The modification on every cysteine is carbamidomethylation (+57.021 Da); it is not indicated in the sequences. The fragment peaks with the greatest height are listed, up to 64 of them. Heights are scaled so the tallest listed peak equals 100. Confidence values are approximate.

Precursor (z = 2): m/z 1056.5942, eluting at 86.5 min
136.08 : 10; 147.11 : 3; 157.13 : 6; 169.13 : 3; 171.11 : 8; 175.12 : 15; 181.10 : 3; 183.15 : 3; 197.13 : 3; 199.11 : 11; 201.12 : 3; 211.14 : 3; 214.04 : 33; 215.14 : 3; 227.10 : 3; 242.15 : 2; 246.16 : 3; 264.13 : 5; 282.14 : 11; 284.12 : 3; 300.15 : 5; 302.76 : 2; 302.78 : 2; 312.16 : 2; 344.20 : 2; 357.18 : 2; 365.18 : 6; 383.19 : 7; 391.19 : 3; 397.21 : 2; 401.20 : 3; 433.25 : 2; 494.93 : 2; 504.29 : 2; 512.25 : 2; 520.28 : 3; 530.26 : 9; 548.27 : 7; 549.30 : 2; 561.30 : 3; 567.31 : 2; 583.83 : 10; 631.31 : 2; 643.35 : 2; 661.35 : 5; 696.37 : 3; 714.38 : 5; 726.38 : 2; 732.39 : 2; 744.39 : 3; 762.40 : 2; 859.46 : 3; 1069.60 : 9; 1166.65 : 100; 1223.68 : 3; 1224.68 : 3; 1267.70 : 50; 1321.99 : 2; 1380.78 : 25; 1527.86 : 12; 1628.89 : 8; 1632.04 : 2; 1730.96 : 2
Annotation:
mz,ion
157.13,a2
171.11,int(GL)
175.12,y1
181.10,int(PT-18)
183.15,int(IP-28)
197.13,int(IT-18)
199.11,int(PT)
201.12,int(LS)
211.14,int(IP)
215.14,int(IT)
282.14,int(PTT-18)
300.15,int(PTT)
391.19,y3
401.20,int(PTTT)
548.27,int(PTTTF)
561.30,y5
567.31,b6-18
583.83,y11^2+
643.35,y6-17
661.35,int(PTTTFI)
714.38,b7-18
732.39,b7
859.46,y8
1069.60,y10
1166.65,y11
1267.70,y12
1380.78,y13
1527.86,y14
1628.89,y15
Best candidate: AIPTTTFITPPLAQVGLSER (0.99)
Theoretical neutral mass: 2111.1627 Da
Explained intensity: 70%
Cleavages seen: 10 of 19
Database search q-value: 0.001
Measured neutral mass: 2111.174 Da
Order not fixed by the main ion series: A1-T5, P11-L12, A13-V15, G16-L17, S18-E19

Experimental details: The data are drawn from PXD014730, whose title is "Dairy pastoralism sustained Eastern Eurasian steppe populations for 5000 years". Protease used: trypsin. The data come from Q Exactive.